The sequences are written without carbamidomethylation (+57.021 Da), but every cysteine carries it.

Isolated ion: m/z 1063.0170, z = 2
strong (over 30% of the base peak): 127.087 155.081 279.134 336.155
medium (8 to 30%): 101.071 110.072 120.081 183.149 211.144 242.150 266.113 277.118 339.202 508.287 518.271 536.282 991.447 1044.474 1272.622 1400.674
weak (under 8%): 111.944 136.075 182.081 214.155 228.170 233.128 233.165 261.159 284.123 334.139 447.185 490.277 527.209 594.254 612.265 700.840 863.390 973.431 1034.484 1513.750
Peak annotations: 279.134 = y2, 336.155 = y3, 155.081 = internal GP, 127.087 = internal GP-CO, 339.202 = internal PIQ, 120.081 = imm F, 536.282 = b5, 110.072 = imm H, 183.149 = internal PI-CO, 101.071 = imm Q, 211.144 = internal PI, 991.447 = b9, 1044.474 = b10-H2O, 1400.674 = b13, 518.271 = b5-H2O, 1272.622 = b12, 266.113 = internal EGP-H2O, 242.150 = internal IQ, 277.118 = internal FE, 508.287 = a5, 527.209 = internal PDDQA, 863.390 = b8, 973.431 = b9-H2O, 334.139 = internal FEG, 1513.750 = b14, 214.155 = internal IQ-CO, 261.159 = internal IF, 136.075 = imm Y, 182.081 = y1, 233.165 = internal IF-CO, 447.185 = y4-H2O, 594.254 = y5-H2O, 700.840 = b13 2+, 612.265 = y5, 284.123 = internal EGP
Assignment: EVGLHPDDQAPIQIFEGPY
Certainty: 0.99
Other possibilities: nothing close
Modifications: none; Molecular formula: C97H141N23O31; Mass error: +1.4 ppm; Intensity explained: 96%; Backbone bonds with an ion: 9 of 18; Protein: DNA topoisomerase 1 (topA, P34185); Protein positions: 791-809; Precursor neutral mass: 2124.019 Da; Order not fixed by the main ion series: E1-H5, P6-D8, A10-I12, F15-E16

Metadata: The sample was taken from Synechococcus elongatus PCC 7942 = FACHB-805. Conditions of this sample: strain: PCC 7942; material: isolated thylakoid membranes; genotype: wild type; medium: BG11; treatment: growth light (40 µmol photons m-2 s-1); time: 14 days. enzyme=trypsin. Spectra from Q Exactive.